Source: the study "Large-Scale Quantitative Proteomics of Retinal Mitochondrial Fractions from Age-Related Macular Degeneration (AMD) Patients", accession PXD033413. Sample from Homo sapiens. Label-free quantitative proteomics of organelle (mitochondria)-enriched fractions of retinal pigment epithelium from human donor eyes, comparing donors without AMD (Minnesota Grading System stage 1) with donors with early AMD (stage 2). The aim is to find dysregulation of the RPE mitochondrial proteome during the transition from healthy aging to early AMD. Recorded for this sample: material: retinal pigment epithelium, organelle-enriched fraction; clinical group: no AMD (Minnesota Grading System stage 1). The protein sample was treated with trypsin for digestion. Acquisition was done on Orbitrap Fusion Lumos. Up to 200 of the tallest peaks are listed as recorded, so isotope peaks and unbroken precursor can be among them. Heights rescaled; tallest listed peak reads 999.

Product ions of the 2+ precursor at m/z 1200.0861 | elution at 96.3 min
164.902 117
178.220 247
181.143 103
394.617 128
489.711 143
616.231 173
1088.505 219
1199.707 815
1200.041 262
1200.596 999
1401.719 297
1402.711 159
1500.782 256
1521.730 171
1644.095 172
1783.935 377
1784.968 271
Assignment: TPEQC[+57.0215]PSVVSLLSESYNPHVR
ID confidence: 0.60
Competing matches: something else (confidence 0.40)
Fragment matches: 1088.505 y9, 1401.719 y12 +SLL, 1500.782 y13 +V, 1783.935 y16 +PSV, 616.231 b5, 1402.711 y12 isotope